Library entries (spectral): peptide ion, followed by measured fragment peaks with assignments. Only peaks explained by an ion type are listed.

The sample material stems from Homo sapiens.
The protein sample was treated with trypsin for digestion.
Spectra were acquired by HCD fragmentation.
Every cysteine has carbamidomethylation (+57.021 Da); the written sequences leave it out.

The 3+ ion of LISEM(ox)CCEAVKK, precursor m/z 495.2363
129.102 : 95 y1-H2O
130.086 : 23 y1-NH3
133.043 : 8 C(cam) immonium
147.112 : 42 y1
189.087 : 30 internal-SE-CO
199.180 : 100 a2
217.081 : 36 internal-SE
227.175 : 13 b2
228.170 : 6 internal-VK
257.197 : 7 y2-H2O
275.207 : 43 y2
361.116 : 8 internal-CEA
364.117 : 12 internal-SEM(ox)
374.275 : 12 y3
445.312 : 19 y4
450.110 : 7 internal-CCE
460.183 : 6 internal-CEAV
489.229 : 21 precursor-H2O+++
521.147 : 14 internal-CCEA
521.228 : 23 y8++
574.355 : 11 y5
576.749 : 6 y9-H2O++
585.748 : 6 y9++
597.266 : 33 y10-CH4SO++
629.265 : 45 y10++
685.807 : 8 y11++
734.383 : 22 y6
894.415 : 34 y7
977.450 : 20 y8-CH4SO
1041.449 : 16 y8
Confidence: 99%

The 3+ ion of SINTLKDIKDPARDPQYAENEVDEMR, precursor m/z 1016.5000
173.130 : 6 a2
175.120 : 3 y1
201.124 : 4 b2
216.100 : 2 internal-NT
306.162 : 11 y2
315.168 : 3 b3
398.206 : 6 b4-H2O
416.218 : 7 b4
435.205 : 12 y3
440.227 : 6 internal-DPAR
501.308 : 3 a5
511.292 : 6 b5-H2O
529.303 : 3 b5
649.305 : 2 y5
740.825 : 3 y12++
772.426 : 9 b7
784.431 : 19 b14++
885.512 : 6 b8
896.989 : 2 b16++
911.789 : 3 y23+++
951.928 : 3 y16-NH3++
960.439 : 100 y16++
1010.509 : 8 precursor-H2O+++
1010.836 : 18 precursor-NH3+++
1013.610 : 2 b9
1021.427 : 1 y8
1078.565 : 3 b19++
1081.999 : 7 y18++
1092.468 : 4 y9
1110.626 : 7 b10-H2O
1128.634 : 30 b10
1138.546 : 12 y19++
1187.550 : 2 y20-NH3++
1196.063 : 17 y20++
1260.113 : 17 y21++
1307.156 : 6 b23++
1316.641 : 2 y22++
1317.146 : 5 y22++ isotope
1371.674 : 3 b24++
1424.208 : 2 y24++
1480.652 : 16 y12
Confidence: 99%